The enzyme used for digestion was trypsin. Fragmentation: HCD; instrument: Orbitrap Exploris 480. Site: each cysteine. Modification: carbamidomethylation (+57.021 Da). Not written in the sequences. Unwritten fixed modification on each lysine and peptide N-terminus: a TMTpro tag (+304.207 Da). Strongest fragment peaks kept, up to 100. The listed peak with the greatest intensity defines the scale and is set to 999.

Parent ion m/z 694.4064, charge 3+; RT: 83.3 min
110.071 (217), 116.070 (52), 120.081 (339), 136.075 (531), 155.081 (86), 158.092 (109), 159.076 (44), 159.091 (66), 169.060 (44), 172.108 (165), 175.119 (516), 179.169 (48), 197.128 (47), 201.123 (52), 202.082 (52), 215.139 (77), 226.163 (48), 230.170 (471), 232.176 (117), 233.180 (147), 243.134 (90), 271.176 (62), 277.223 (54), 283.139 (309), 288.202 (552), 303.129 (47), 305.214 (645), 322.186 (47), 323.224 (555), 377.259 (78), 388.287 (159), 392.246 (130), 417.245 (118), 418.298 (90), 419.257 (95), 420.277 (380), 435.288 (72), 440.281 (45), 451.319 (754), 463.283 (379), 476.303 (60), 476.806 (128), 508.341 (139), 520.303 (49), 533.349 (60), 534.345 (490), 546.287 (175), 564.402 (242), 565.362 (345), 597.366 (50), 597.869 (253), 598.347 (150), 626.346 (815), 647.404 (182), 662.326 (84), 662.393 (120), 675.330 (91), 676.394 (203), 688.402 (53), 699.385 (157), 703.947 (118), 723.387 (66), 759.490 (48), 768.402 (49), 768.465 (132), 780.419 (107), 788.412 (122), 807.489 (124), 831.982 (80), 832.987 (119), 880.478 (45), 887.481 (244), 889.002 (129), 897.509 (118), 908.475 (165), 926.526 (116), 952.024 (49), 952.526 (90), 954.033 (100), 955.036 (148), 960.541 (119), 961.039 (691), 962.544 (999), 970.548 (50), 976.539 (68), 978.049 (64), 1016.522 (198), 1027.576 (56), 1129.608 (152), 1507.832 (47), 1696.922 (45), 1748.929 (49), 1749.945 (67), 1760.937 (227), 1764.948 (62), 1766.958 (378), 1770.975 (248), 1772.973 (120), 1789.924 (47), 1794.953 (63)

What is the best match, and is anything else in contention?
NTKIEVLEEELR
Estimated probability: 99%

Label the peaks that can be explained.
158.09  y1-NH3+
175.12  y1+
271.18  y2-NH3+
288.20  y2+
305.21  cleaved tag
417.25  y3+
419.26  b1+
476.81  b3++
520.30  b2+
533.35  b4++
546.29  y4+
597.87  b5++
647.40  b6++
675.33  y5+
688.40  p-H2O+++
703.95  b7++
768.47  b8++
788.41  y6+
831.98  y11++
832.99  b9++
887.48  y7+
889.00  b10-NH3++
897.51  b10++
1016.52  y8+
1129.61  y9+

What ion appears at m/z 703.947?
The peak at m/z 703.947 comes from b7++, that is, the first 7 residues (NTKIEVL), charge 2+.